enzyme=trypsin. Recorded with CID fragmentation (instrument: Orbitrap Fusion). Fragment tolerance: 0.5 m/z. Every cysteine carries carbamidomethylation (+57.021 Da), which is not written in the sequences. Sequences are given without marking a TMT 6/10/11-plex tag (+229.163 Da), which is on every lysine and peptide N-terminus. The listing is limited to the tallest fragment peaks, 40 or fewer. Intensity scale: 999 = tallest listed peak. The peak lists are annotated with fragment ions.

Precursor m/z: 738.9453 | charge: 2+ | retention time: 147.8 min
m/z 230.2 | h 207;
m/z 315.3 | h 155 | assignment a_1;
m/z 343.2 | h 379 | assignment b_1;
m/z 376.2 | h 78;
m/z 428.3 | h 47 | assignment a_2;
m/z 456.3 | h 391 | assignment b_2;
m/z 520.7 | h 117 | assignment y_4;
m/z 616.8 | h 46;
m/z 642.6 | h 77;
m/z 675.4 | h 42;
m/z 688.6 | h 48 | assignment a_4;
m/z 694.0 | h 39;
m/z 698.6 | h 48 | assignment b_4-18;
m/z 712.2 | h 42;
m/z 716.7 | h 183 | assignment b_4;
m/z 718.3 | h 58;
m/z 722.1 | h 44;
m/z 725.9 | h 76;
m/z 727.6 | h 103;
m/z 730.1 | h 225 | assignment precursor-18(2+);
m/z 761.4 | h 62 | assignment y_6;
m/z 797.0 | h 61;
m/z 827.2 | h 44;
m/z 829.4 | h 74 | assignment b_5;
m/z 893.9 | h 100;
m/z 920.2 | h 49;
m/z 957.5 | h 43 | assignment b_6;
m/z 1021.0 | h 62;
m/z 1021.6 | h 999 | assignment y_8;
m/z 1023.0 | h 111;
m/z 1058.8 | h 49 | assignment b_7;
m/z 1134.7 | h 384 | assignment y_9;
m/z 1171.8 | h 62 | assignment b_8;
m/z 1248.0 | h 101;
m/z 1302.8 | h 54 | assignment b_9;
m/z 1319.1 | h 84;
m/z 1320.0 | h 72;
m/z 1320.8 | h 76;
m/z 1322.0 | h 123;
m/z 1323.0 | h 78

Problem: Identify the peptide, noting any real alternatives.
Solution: LLPYIQTLMR
Certainty: very strong, 99%

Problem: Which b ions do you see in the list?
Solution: b1, b2, b4, b5, b6, b7, b8 and b9.

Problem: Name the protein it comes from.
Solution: PB1 domain-containing protein (PAPYR_3036, A0ABQ8UR45), residues 395 to 404.

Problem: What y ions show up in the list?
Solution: y4, y6, y8 and y9.